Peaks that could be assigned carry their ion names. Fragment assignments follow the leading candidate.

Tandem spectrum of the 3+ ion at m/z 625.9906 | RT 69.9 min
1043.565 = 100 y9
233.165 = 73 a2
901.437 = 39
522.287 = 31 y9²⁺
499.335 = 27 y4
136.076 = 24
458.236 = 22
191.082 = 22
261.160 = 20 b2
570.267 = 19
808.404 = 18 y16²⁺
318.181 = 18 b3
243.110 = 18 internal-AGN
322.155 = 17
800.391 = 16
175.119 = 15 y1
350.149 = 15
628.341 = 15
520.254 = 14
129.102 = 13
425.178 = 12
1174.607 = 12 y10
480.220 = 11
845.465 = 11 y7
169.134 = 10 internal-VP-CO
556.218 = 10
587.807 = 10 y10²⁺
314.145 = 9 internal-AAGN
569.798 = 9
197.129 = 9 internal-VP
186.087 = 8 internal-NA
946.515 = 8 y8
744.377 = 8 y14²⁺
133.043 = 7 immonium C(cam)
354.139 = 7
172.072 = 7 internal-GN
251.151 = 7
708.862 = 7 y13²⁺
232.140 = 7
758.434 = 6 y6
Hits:
#1 FLGAAGNAMPTSC[+57.0215]VPVKR: 0.99
Modifications: carbamidomethylation on C13; Chemical formula: C81H134N24O23S2; Monoisotopic mass: 1874.9495 Da; Mass error: +0.2 ppm; Cleavages seen: 11 of 17; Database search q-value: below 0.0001; Stretches of unproven order: F1-L2, G6-A8, C13-V14, P15-K17

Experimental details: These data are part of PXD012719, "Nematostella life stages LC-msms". Sample origin: Nematostella vectensis. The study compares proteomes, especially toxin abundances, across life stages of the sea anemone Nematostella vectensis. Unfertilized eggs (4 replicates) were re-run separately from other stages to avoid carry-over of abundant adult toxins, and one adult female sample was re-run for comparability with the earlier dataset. The protein sample was treated with trypsin for digestion. Note that the data were acquired on Q Exactive with HCD fragmentation.